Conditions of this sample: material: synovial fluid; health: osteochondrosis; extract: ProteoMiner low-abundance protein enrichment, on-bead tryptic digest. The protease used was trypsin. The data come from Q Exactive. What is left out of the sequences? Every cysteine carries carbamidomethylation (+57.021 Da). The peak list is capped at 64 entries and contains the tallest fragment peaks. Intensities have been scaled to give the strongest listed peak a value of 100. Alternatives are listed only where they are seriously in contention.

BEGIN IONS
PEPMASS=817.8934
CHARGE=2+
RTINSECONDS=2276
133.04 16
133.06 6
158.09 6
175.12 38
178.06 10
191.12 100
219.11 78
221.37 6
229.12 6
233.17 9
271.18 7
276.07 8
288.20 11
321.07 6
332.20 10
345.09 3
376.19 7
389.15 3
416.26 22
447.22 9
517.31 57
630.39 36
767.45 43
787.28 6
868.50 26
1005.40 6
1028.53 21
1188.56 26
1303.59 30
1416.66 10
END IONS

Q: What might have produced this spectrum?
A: AFLDCCTHITQLR
Probability correct: 0.99

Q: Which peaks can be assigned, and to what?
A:
ion	m/z
imm C(cam)	133.04
y1-NH3	158.09
y1	175.12
a2	191.12
b2	219.11
int. LD	229.12
y2-NH3	271.18
int. DC	276.07
y2	288.20
int. CC	321.07
b3	332.20
int. FLD	376.19
int. LDC	389.15
y3	416.26
b4	447.22
y4	517.31
y5	630.39
y6	767.45
y7	868.50
b8	1005.40
y8	1028.53
y9	1188.56
y10	1303.59
y11	1416.66

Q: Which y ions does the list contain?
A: y1, y2, y3, y4, y5, y6, y7, y8, y9, y10 and y11.

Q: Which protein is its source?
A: Complement C3 (C3, A0A9L0RG95), residues 796 to 808.

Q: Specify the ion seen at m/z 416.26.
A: The peak at m/z 416.26 is assigned to y3, which represents the last 3 residues (QLR), charge 1+.